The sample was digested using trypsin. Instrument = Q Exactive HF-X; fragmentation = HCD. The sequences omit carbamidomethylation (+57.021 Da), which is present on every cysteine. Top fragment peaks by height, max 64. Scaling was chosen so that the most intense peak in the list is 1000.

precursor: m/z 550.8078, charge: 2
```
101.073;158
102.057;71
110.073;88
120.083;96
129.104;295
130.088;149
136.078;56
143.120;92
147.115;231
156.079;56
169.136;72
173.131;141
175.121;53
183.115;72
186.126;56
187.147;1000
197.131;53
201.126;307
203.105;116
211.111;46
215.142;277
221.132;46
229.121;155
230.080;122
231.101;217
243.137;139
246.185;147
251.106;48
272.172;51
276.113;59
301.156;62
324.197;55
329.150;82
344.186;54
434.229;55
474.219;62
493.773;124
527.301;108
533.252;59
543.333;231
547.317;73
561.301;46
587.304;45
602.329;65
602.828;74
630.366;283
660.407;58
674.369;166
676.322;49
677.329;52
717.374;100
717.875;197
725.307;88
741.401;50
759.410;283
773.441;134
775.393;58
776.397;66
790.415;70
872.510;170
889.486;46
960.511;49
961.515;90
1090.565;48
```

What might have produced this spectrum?
EVIESPLTGR [secure, 99%]

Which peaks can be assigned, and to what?
102.057 = a1+, 175.121 = y1+, 201.126 = a2+, 211.111 = b2-H2O+, 229.121 = b2+, 272.172 = y5++, 324.197 = b3-H2O+, 543.333 = y5+, 630.366 = y6+, 741.401 = y7-H2O+, 759.410 = y7+